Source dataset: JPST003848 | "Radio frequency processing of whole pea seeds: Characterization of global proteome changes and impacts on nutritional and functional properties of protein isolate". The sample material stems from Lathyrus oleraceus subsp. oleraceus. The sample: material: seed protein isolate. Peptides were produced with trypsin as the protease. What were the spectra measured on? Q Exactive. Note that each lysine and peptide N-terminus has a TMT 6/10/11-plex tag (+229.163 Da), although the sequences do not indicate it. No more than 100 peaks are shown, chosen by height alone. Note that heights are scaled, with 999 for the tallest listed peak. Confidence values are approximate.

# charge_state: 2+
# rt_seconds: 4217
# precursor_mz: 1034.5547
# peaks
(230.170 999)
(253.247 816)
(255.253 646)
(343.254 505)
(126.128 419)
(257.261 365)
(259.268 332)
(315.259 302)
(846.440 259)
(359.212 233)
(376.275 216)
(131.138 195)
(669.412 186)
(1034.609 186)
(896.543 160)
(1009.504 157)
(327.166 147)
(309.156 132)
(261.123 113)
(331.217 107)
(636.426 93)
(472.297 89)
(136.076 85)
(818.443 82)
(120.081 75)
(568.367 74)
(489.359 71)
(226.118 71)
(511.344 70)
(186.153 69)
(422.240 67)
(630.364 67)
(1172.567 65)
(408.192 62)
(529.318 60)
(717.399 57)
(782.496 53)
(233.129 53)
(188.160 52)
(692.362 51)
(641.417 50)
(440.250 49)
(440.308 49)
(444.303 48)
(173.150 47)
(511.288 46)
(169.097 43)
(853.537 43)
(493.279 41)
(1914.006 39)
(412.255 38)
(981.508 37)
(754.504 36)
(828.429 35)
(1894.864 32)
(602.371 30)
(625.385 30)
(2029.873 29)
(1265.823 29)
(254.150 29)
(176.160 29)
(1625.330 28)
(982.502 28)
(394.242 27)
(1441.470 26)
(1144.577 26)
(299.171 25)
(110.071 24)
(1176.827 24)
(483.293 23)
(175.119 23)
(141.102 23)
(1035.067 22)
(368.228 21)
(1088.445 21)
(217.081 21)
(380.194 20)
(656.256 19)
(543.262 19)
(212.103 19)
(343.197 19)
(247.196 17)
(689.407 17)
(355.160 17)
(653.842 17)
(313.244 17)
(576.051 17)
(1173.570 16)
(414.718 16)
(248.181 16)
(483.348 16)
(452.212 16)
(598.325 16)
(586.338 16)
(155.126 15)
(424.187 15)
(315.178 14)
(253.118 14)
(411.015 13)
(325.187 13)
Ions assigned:
376.28 y(1)
489.36 y(2)
636.43 y(3)
896.54 y(5)
359.21 b(1)
472.30 b(2)
529.32 b(3)
630.36 b(4)
717.40 b(5)
846.44 b(6)
1009.50 b(7)
1172.57 b(8)
828.43 b(6)-H2O
331.22 a(1)
444.30 a(2)
602.37 a(4)
689.41 a(5)
818.44 a(6)
981.51 a(7)
1144.58 a(8)
408.19 internal PYF
424.19 internal YYP
120.08 immonium F
136.08 immonium Y
230.17 intact tag
126.13 reporter ion
131.14 reporter ion
1173.57 b(8) isotope
First choice: ELGTSEYYPYFIK
Conf.: confident
Modified residues: only the fixed ones
Elemental formula: C94[13C]8H148N16[15N]2O27
Intensity explained: 40%
From protein: Peptide chain release factor 1 (KIW84_041984, A0A9D5AQ11)
Protein positions: 151-163